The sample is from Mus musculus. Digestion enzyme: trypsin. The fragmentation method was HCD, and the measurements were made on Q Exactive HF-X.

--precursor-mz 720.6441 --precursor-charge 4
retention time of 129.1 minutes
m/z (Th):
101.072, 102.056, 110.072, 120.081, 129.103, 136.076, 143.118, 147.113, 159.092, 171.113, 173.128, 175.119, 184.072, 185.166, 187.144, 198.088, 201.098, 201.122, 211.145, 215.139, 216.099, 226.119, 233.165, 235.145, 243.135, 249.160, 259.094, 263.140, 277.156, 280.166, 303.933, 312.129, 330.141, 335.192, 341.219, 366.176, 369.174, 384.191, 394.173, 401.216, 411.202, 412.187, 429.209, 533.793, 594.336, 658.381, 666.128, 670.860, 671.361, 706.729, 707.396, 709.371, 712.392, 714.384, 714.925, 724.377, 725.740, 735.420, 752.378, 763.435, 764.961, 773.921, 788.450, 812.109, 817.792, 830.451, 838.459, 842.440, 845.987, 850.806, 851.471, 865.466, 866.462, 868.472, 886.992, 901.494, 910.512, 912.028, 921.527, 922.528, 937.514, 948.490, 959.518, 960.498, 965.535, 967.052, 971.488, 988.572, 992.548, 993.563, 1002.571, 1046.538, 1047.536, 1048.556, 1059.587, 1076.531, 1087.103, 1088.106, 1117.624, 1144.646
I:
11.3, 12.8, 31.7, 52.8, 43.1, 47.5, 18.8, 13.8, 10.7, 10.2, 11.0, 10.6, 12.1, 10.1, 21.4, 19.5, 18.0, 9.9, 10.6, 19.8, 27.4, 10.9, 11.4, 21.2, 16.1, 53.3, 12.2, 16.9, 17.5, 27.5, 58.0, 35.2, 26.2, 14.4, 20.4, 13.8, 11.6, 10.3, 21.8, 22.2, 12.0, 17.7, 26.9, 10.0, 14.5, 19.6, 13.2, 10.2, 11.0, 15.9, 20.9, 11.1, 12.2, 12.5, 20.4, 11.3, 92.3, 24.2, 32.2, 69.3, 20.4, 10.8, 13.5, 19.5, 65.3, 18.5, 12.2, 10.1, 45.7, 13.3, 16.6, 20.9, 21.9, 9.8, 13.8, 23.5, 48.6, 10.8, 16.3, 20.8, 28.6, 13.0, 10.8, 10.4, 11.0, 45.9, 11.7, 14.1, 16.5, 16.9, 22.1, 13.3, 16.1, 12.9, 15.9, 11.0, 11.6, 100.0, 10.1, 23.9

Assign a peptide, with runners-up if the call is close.
GGSQVYIGNALEYVLKNIFQRPLGSR
Certainty: 0.99

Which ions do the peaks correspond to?
175.12: y1 | 594.34: y10^2+ | 658.38: y11^2+ | 714.93: y12^2+ | 845.99: y14^2+ | 910.51: y15^2+ | 967.05: y16^2+ | 1002.57: y17^2+ | 1059.59: y18^2+ | 706.73: y18^3+ | 1088.11: y19^2+ | 725.74: y19^3+ | 1144.65: y20^2+ | 763.44: y20^3+ | 817.79: y21^3+ | 850.81: y22^3+ | 330.14: b4 | 429.21: b5 | 993.56: y17-H2O^2+ | 184.07: b3-H2O | 312.13: b4-H2O | 411.20: b5-H2O | 412.19: b5-NH3 | 401.22: a5 | 143.12: int(IG-CO) | 171.11: int(IG) | 198.09: int(SQ-H2O) | 211.15: int(PL) | 215.14: int(LE-CO) | 216.10: int(SQ) | 235.15: int(VY-CO) | 243.14: int(LE) | 249.16: int(YI-CO) | 263.14: int(VY) | 277.16: int(YI) | 101.07: imm Q | 102.06: imm E | 120.08: imm F | 136.08: imm Y
Probable second peptide in the scan: TDVNKIEEFLEEVLC[Carbamidomethyl]PPK (3+), giving 147.11: y1 | 341.22: y3 | 842.44: y7 | 971.49: y8 | 1076.53: b9